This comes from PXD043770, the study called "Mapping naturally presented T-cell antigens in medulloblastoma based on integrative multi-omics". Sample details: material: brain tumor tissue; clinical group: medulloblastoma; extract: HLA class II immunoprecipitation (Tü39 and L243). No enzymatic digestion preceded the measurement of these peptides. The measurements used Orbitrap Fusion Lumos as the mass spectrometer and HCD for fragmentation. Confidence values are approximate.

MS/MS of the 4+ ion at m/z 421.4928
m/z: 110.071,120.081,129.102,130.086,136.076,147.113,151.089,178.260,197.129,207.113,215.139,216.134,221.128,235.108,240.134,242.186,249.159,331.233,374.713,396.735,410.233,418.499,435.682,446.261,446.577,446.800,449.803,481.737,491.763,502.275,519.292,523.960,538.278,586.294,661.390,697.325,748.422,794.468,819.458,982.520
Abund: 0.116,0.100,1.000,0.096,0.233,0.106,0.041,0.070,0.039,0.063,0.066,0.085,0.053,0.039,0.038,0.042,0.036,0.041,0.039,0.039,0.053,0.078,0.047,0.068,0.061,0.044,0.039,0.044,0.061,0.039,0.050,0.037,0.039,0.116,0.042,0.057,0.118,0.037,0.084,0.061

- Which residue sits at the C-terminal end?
  That is lysine (K).

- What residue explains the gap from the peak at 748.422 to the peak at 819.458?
  With a residue mass of 71.037, alanine (A) matches the gap of 71.036.

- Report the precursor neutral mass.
  From (m/z − 1.00728) × 4 we get 1681.942 Da.

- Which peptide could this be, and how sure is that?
  * LKSKMIYASSKDAIK	0.99

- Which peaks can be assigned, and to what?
  - 147.113: y1
- 331.233: y3
- 446.261: y4
- 661.390: y6
- 748.422: y7
- 374.713: y7 2+
- 819.458: y8
- 410.233: y8 2+
- 982.520: y9
- 491.763: y9 2+
- 523.960: y14 3+
- 242.186: b2
- 129.102: y1-H2O
- 130.086: y1-NH3
- 136.076: immonium Y

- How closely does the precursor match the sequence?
  -0.9 ppm, based on a calculated m/z of 421.4932.

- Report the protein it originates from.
  Cofilin-1 (CFL1, P23528), residues 111 to 125 (other genes whose proteins hold it: 2).

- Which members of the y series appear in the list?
  y1, y3, y4, y6, y7, y8, y9 and y14.